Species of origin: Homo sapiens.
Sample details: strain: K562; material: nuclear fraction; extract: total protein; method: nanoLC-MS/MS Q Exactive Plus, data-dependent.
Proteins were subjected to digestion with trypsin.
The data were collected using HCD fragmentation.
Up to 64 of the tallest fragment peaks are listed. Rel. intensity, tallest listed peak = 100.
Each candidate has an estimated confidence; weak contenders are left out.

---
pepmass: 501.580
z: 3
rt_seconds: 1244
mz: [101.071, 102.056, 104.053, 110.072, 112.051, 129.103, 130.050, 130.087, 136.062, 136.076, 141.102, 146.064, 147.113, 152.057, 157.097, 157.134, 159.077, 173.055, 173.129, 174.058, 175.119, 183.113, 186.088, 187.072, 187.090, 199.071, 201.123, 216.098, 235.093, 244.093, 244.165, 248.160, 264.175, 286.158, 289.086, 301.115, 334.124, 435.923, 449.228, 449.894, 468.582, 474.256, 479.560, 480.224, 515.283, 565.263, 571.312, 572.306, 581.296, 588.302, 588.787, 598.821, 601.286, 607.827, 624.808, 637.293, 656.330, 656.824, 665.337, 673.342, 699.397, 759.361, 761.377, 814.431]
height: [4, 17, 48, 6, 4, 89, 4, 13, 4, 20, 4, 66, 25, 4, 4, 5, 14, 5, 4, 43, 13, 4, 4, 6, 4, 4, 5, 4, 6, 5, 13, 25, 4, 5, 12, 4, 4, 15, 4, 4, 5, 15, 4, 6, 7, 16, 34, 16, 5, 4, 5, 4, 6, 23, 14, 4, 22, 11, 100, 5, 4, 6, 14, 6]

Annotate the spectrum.
* 147.113 = y1
* 248.160 = y2
* 474.256 = y4
* 571.312 = y5
* 286.158 = y5 2+
* 814.431 = y7
* 515.283 = y9 2+
* 572.306 = y10 2+
* 607.827 = y11 2+
* 665.337 = y12 2+
* 174.058 = b1
* 289.086 = b2
* 129.103 = y1-H2O
* 130.087 = y1-NH3
* 598.821 = y11-H2O 2+
* 656.330 = y12-H2O 2+
* 656.824 = y12-NH3 2+
* 146.064 = a1
* 159.077 = internal DA-CO
* 186.088 = internal AN
* 187.072 = internal DA
* 301.115 = internal DAN
* 102.056 = immonium E
* 104.053 = immonium M

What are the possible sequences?
(ac)-MDANSKDKPPETK 99%

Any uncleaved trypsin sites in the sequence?
1, after K6.

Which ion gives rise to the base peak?
Assignment for m/z 665.337: y12 2+, i.e. the last 12 residues (DANSKDKPPETK), charge 2+.

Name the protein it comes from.
Cell division cycle-associated protein 2 (CDCA2, Q69YH5), residues 1 to 13.